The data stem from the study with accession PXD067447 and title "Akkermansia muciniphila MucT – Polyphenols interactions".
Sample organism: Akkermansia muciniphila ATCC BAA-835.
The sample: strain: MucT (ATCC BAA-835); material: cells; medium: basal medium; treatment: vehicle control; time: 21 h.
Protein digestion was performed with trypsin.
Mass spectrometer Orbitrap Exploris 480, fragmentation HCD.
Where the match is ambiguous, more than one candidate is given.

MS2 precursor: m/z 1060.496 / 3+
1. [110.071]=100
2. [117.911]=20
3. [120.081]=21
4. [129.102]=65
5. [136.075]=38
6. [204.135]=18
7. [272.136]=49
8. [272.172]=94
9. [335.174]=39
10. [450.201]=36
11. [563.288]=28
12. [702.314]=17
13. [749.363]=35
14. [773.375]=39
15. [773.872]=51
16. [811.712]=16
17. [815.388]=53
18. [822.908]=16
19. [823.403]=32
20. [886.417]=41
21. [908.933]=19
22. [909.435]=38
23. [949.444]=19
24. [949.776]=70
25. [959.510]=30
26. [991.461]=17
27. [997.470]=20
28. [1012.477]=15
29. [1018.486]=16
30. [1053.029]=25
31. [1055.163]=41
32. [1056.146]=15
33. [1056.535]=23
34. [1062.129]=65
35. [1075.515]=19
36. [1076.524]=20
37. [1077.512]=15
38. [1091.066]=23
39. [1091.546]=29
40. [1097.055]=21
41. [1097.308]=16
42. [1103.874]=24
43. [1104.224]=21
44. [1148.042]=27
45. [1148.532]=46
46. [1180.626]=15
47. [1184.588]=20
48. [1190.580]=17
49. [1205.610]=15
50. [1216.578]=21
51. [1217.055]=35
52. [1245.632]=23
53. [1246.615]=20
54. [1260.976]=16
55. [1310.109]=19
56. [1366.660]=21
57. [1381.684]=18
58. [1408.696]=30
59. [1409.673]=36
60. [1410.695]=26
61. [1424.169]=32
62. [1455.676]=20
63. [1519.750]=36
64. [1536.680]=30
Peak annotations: imm H (110.071) | y1-H2O (129.102) | b13^2 M+1 (773.872) | b2 (272.136) | y7 (886.417) | y3 (335.174) | b13^2 (773.375) | imm Y (136.075) | b16^2 M+1 (909.435) | y4 (450.201) | y6 (749.363) | b12 (1408.696) | y5 (563.288) | b11 (1245.632) | imm F (120.081) | y8-NH3 (997.470) | b9 M+1 (1076.524) | b9 (1075.515) | b16^2 (908.933) | y2 (204.135) | b14^2 (822.908)
Peptide: RDPMAM[Oxidation]LPFIGYHVGDYWQHWLDMGK - tentative; or RDPMAMLP[Oxidation]FIGYHVGDYWQHWLDMGK - doubtful; or RDPM[Oxidation]AMLPFIGYHVGDYWQHWLDMGK - doubtful
The site of the modification is ambiguous.
Protein's organism: Akkermansia muciniphila
Measured neutral mass: 3178.466 Da